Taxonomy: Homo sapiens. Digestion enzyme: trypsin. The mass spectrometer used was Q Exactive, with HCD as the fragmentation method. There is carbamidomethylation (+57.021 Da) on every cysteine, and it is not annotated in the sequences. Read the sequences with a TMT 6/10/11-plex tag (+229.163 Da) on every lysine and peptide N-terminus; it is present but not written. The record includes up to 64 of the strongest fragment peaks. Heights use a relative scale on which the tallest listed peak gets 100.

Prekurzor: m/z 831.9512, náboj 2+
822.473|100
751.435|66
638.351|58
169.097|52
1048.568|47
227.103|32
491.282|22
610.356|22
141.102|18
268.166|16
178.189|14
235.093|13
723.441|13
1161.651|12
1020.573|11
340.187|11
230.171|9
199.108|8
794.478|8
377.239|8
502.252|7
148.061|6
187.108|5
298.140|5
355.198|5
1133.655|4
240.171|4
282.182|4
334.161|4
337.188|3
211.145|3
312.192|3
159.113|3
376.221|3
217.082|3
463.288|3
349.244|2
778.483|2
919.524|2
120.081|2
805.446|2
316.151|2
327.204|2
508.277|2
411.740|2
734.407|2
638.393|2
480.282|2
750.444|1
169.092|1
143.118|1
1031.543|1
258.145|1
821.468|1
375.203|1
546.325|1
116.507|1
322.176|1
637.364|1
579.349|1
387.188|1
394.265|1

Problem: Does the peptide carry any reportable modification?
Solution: The answer is no.

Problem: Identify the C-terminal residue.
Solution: Glutamate, E.

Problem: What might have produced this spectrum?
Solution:
  FNFLAPELPAVSE, probability 99%

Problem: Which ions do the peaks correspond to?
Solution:
* 822.473 = b5
* 751.435 = b4
* 638.351 = b3
* 169.097 = int AP
* 1048.568 = b7
* 227.103 = int PE
* 491.282 = b2
* 610.356 = a3
* 141.102 = int AP-28
* 268.166 = int PAV
* 235.093 = y2
* 723.441 = a4
* 1161.651 = b8
* 1020.573 = a7
* 340.187 = int PEL
* 230.171 = intact tag
* 199.108 = int PE-28
* 794.478 = a5
* 377.239 = b1
* 502.252 = y5
* 148.061 = y1
* 187.108 = int VS
* 298.140 = int APE
* 355.198 = int PAVS
* 1133.655 = a8
* 282.182 = int LAP
* 334.161 = y3
* 211.145 = int LP
* 159.113 = int VS-28
* 217.082 = y2-18
* 463.288 = a2
* 349.244 = a1
* 919.524 = b6
* 120.081 = Imm-F
* 805.446 = b5-17
* 316.151 = y3-18
* 508.277 = int PELPA
* 734.407 = b4-17
* 1031.543 = b7-17
* 258.145 = int AVS
* 375.203 = int NFL
* 322.176 = int PEL-18
* 387.188 = y4-18

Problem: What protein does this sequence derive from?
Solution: Trifunctional enzyme subunit beta, mitochondrial (HADHB, P55084), residues 204 to 216.

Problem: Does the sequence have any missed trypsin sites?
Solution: None present.